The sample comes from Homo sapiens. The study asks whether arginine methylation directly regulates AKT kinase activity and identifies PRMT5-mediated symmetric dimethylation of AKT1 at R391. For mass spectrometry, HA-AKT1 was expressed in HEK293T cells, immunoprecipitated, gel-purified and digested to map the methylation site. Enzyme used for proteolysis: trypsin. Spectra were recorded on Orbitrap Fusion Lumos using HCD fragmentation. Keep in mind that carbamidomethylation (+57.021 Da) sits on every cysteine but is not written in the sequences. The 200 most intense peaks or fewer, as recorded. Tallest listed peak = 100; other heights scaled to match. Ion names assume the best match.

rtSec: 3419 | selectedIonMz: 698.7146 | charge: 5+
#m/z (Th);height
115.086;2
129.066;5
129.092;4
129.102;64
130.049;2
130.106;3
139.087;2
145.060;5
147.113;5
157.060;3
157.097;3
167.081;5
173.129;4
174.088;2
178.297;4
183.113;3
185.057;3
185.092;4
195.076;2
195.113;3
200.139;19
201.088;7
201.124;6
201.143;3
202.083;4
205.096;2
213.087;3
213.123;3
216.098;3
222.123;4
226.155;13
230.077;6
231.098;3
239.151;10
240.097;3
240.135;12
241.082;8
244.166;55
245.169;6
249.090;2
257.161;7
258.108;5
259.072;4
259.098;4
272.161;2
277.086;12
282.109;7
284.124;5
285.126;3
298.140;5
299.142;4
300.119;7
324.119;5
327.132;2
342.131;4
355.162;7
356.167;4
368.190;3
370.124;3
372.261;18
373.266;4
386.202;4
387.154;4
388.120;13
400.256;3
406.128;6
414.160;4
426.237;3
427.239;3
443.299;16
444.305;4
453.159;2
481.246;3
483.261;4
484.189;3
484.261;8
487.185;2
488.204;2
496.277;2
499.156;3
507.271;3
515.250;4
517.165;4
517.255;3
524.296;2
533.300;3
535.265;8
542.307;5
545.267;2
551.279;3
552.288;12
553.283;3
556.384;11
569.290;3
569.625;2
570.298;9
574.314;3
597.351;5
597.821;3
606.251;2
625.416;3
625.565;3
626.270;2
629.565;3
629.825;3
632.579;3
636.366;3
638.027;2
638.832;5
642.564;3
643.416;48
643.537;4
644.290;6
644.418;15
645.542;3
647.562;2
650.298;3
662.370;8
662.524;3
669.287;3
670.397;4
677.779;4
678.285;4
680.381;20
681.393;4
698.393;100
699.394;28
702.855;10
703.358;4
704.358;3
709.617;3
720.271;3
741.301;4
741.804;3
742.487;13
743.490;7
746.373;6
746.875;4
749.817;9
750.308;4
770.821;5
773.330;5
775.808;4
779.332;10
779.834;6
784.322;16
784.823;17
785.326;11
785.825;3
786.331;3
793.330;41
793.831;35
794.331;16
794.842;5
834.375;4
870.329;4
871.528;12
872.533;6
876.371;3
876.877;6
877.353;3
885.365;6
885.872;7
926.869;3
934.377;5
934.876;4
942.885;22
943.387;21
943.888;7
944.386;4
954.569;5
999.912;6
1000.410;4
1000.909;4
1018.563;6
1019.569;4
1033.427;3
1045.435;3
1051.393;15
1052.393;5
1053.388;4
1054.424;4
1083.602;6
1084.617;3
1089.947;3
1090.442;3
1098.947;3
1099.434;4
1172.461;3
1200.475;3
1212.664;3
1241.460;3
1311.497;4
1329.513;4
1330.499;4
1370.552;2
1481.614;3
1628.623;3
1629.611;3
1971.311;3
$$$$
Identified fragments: y1 +K = 147.11, y2 +P = 244.17, y3 +K = 372.26, y4 +A = 443.30, y5 +L = 556.38, y6 +S = 643.42, y7 +V = 742.49, y8 +E = 871.53, y9 +M[Oxidation] = 1018.56, y10(2+) +E = 574.31, y11(2+) +E = 638.83, y13(2+) +GA = 702.86, y14(2+) +S = 746.37, b2 +KQ = 257.16, b3 +E = 386.20, b4 +E = 515.25, b5 +E = 644.29, b6 +E = 773.33, b8 +M[Dioxidation]D = 1051.39, b10(2+) +FR = 677.78, b12(2+) +SG = 749.82, b13(2+) +S = 793.33, b15(2+) +PS = 885.37, b16(2+) +D = 942.89, b17(2+) +N = 999.91, y1-18 = 129.10, y2-18 = 226.16, y6-18 = 625.42, y9-64 = 954.57, y10-64 = 1083.60, y10-64(2+) = 542.31, y11-18(2+) = 629.83, b2-18 = 239.15, b2-17 = 240.14, b3-18 = 368.19, b3-17(2+) = 185.09, b5-18 = 626.27, b12-17 = 1481.61, b12-17(2+) = 741.30, b13-18(2+) = 784.32, b13-17(2+) = 784.82, b15-18(2+) = 876.37, b16-17(2+) = 934.38, b20-17(2+) = 1098.95, int(GA) = 129.07, int(SG) = 145.06, int(SL-28) = 173.13, int(NS-28) = 174.09, int(SL-18) = 183.11, int(AK) = 200.14, int(AE) = 201.09, int(SL) = 201.12, int(NS) = 202.08, int(SGA) = 216.10, int(DN) = 230.08, int(QE-18) = 240.10, int(EM[Oxidation]-28) = 249.09, int(QE) = 258.11, int(SLA) = 272.16, int(EM[Oxidation]) = 277.09, int(PSD-18) = 282.11, int(PSD) = 300.12, int(QEE) = 387.15, int(EEM[Oxidation]-18) = 388.12, int(SLAK) = 400.26, int(EEM[Oxidation]) = 406.13, int(PSDN) = 414.16, y1-18 M+1 = 130.11, int(AK) M+1 = 201.14, y2 M+1 = 245.17, y3 M+1 = 373.27, y4 M+1 = 444.31, y6 M+1 = 644.42, b10(2+) M+1 = 678.29, y13(2+) M+1 = 703.36, b12-17(2+) M+1 = 741.80, y7 M+1 = 743.49, y14(2+) M+1 = 746.88, b13-17(2+) M+1 = 785.33, b13-17(2+) M+2 = 785.83, b13-17(2+) M+3 = 786.33, b13(2+) M+1 = 793.83, b13(2+) M+2 = 794.33, y8 M+1 = 872.53, b15-18(2+) M+1 = 876.88, b15(2+) M+1 = 885.87, b16-17(2+) M+1 = 934.88, b16(2+) M+1 = 943.39, b16(2+) M+2 = 943.89, b16(2+) M+3 = 944.39, b17(2+) M+1 = 1000.41, b17(2+) M+2 = 1000.91, y9 M+1 = 1019.57, b8 M+1 = 1052.39, b8 M+2 = 1053.39
Peptide: KQEEEEM[Dioxidation]DFRSGSPSDNSGAEEM[Oxidation]EVSLAKPK
How sure: strong
Modified residues: dioxidation on M7 and oxidation on M23; Elemental formula: C141H225N39O60S2; Error: +4.9 ppm; Matched intensity: 62%; Cleavages seen: 24 of 30; Measured neutral mass: 3488.537 Da